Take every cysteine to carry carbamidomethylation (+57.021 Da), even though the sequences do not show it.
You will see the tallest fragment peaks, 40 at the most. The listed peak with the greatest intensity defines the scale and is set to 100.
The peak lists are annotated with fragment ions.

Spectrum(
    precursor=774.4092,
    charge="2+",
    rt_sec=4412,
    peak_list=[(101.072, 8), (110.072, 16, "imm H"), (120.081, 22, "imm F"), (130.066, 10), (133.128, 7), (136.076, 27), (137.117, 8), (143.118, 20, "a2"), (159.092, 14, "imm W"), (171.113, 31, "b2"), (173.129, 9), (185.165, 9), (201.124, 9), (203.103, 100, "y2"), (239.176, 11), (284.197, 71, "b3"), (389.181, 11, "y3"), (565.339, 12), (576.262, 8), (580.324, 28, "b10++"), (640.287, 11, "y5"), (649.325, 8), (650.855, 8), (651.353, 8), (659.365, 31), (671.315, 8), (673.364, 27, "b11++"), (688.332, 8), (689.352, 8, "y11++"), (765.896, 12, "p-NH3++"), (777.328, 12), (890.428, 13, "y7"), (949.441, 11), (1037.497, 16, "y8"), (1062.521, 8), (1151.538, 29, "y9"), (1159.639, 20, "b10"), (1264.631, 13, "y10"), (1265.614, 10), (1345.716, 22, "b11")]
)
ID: GLLINFIHHNWPS
Confidence: confident
Could also be: -
PTMs: none | Mass error: -0.4 ppm | Neutral mass: 1546.804 Da

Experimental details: The sample is from Homo sapiens. This is a methods study that refines preparation of the anti-K-GG (di-glycine remnant) antibody for routine enrichment and quantification of ubiquitination sites. Triple-SILAC Jurkat cells were left untreated or treated with the proteasome inhibitor MG132 or the deubiquitinase inhibitor PR-619, K-GG enriched and fractionated by basic reversed-phase chromatography. Separate runs titrate the protein input amount and the amount of crosslinked antibody. The sample: strain: Jurkat; extract: K-GG peptide immunoprecipitation; method: SILAC triple labelling (light/medium/heavy), basic reversed-phase fractionation; fraction: basic reversed-phase fraction 4. Peptides were fragmented with HCD.